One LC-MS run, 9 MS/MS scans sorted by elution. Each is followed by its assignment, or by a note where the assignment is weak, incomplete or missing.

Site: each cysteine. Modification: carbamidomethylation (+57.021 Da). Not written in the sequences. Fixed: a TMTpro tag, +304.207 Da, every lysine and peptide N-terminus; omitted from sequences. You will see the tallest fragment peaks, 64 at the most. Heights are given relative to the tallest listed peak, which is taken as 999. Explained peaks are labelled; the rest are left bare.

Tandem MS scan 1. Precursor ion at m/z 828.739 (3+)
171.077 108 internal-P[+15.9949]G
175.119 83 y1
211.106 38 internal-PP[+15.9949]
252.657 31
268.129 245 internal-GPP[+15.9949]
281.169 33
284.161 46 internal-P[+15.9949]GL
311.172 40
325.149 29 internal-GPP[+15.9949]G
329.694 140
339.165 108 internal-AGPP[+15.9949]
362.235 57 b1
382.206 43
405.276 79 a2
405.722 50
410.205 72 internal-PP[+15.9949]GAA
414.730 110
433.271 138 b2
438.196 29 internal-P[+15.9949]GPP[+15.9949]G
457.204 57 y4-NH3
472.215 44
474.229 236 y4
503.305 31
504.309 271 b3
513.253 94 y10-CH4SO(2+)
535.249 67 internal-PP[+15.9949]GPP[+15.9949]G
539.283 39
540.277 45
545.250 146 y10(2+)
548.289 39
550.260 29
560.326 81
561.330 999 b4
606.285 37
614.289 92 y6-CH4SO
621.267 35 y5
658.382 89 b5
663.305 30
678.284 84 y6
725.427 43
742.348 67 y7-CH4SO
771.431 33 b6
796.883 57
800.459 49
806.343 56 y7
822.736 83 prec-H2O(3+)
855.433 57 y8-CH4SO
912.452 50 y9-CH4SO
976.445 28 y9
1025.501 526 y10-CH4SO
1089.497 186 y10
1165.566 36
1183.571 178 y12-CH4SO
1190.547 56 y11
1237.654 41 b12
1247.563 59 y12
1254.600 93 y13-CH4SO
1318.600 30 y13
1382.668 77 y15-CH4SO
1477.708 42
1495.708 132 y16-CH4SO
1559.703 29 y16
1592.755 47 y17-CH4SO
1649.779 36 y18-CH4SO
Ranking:
#1 GAAGPP[+15.9949]GPP[+15.9949]GAAGTP[+15.9949]GLQGM[+15.9949]P[+15.9949]GER - 75%

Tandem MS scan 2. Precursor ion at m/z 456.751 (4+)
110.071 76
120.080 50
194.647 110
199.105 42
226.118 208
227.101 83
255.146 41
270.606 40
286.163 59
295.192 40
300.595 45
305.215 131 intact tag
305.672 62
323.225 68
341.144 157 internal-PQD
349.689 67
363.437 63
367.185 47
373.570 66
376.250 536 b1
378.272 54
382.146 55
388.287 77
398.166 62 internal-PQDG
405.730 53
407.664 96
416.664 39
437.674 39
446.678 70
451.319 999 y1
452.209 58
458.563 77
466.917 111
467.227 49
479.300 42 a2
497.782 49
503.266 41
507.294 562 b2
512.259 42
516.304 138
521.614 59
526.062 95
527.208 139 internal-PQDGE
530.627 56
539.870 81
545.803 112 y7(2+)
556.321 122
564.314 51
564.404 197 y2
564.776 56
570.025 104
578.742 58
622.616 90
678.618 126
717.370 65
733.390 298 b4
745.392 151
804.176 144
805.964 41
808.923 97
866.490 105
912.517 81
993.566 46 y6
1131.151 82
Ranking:
#1 AMPEPQDGELK with an M+1 precursor - 99%
Species: Homo sapiens
Order taken from the database: P3-E4, Q6-E9

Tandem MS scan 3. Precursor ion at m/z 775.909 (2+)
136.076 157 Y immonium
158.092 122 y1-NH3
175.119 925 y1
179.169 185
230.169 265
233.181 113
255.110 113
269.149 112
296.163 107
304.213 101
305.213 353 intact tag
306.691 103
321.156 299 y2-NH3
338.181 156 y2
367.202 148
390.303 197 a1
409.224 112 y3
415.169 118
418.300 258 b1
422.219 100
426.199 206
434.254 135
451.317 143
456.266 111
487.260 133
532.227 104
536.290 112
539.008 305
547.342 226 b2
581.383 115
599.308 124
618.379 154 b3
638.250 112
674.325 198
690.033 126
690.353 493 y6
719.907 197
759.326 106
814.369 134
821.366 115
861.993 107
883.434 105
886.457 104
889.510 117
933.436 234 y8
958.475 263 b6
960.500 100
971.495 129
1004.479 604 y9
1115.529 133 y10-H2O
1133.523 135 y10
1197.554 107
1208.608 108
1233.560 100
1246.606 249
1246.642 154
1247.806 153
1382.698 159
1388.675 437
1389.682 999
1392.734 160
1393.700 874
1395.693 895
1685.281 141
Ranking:
#1 LEAENN[-17.0265]LAAYR - 55%
#2 LEAEN[-17.0265]NLAAYR - 20%
Positional isomers that this scan does not fully resolve.

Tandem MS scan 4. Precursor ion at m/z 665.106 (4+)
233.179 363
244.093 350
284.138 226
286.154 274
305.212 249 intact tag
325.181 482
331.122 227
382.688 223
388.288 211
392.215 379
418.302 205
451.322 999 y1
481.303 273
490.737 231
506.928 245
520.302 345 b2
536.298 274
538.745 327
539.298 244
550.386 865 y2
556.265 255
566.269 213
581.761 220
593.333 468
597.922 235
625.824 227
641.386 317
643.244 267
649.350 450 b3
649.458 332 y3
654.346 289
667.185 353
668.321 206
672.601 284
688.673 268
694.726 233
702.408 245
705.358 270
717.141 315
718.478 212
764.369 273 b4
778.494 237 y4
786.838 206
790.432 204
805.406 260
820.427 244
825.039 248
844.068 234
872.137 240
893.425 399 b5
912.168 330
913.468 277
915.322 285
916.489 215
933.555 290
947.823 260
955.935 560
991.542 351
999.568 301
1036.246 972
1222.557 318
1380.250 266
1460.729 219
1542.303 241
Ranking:
#1 TNEDQ[+0.9840]SDQLVWRTEVVK with an M+1 precursor - 80%
#2 TNEDQSDQ[+0.9840]LVWRTEVVK with an M+1 precursor - 5%
#3 TNEDQSDQLVWRTEVVK with an M+2 precursor - 5%
The 1 Da shift has two readings: isotope or deamidation.
Species: Homo sapiens

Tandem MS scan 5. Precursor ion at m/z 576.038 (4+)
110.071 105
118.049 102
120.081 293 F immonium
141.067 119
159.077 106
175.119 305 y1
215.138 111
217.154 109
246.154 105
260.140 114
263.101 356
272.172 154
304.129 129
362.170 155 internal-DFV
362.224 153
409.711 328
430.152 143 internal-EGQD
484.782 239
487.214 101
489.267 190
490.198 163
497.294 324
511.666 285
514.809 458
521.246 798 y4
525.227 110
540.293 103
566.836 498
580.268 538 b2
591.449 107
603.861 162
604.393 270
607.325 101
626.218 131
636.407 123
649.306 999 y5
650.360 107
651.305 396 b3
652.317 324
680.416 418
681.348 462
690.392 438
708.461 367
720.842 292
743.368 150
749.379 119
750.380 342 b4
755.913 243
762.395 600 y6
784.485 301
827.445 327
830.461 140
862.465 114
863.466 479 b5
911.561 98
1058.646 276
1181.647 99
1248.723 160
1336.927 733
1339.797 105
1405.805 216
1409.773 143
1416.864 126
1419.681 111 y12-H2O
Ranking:
#1 DCAVIEGQDFVLQCSVR with an M+1 precursor - 99%
Species: Homo sapiens
Order taken from the database: D1-C2, E6-V11, C14-V16

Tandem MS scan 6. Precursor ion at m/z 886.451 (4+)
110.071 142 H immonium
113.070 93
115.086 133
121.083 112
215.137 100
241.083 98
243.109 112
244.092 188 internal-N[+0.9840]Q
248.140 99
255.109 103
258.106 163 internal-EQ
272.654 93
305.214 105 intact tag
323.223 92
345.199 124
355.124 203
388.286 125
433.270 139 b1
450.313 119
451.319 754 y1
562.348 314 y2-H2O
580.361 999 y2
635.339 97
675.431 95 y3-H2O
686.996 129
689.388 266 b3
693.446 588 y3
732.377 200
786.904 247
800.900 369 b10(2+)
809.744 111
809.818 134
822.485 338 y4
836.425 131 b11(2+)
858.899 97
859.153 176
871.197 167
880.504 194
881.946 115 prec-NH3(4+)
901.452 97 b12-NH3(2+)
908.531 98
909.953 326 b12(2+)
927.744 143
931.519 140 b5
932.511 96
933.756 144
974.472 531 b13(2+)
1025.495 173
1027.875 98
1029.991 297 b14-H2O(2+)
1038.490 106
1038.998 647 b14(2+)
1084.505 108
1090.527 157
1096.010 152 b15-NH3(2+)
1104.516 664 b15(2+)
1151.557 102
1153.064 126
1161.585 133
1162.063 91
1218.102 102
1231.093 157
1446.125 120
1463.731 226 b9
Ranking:
#1 QQQLEQEQFHAFEEMIRN[+0.9840]QELEK with an M+1 precursor - 65%
#2 QQQLEQEQFHAFEEMIRNQ[+0.9840]ELEK with an M+1 precursor - 20%
Species: Homo sapiens

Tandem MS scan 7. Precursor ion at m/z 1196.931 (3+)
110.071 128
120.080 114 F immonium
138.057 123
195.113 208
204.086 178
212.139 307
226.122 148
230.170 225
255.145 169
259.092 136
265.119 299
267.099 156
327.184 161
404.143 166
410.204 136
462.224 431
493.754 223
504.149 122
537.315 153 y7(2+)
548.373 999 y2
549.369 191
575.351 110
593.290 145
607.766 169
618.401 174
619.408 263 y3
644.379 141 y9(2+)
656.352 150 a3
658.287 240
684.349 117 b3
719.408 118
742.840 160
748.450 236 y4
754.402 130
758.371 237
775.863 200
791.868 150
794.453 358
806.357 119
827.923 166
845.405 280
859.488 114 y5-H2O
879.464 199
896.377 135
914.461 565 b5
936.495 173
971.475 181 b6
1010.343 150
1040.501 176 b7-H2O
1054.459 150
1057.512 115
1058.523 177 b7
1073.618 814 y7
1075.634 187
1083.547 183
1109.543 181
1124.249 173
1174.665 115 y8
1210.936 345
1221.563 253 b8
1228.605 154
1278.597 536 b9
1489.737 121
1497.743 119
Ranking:
#1 TDYMVGSYGPRAEEYEFLTPVEEAPK with an M+2 precursor - 90%
Species: Homo sapiens
Order taken from the database: T1-Y3, M4-V5, P10-F17, P20-E22, P25-K26

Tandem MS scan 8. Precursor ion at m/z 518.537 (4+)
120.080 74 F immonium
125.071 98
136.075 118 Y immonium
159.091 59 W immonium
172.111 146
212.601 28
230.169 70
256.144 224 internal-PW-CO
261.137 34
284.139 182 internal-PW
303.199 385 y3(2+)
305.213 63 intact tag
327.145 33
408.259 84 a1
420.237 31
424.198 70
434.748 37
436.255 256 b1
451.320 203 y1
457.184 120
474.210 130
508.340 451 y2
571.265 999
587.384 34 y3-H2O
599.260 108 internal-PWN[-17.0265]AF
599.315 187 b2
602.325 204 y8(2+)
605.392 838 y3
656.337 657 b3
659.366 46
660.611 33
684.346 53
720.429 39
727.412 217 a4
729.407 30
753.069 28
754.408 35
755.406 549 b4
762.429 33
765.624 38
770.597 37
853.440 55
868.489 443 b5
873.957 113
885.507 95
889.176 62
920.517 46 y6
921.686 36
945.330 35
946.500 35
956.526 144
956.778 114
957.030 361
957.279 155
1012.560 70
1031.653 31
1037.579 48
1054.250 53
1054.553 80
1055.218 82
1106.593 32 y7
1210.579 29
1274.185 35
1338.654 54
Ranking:
#1 MYGVLPWN[-17.0265]AFPGK - 70%

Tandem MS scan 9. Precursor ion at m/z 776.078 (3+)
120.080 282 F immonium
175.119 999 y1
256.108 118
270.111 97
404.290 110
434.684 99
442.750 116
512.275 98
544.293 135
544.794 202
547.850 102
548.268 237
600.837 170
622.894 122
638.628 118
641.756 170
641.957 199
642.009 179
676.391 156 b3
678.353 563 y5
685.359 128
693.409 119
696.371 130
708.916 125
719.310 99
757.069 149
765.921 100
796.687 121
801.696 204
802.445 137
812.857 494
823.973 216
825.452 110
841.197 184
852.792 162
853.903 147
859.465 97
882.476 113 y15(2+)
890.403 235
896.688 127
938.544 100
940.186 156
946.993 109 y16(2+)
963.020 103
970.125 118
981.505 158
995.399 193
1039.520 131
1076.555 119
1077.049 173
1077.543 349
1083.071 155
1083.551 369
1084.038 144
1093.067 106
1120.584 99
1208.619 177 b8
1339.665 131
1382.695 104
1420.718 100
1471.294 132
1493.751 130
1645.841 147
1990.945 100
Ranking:
#1 EEIQPGDIVIIDQFIDR + a sodium ion in place of a proton (+21.982 Da) (site open) - 40%

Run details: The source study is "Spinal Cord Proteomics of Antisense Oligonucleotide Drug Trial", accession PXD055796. The sample derives from Homo sapiens. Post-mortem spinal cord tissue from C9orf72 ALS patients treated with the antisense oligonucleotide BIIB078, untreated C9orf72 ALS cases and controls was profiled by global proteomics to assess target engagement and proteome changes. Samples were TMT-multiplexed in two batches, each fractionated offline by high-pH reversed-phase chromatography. Sample conditions: run type: fraction series; material: spinal cord tissue; extract: high-pH reversed-phase peptide fraction; fraction: 58. Protein digestion was performed with trypsin. Instrument: Orbitrap Astral, HCD.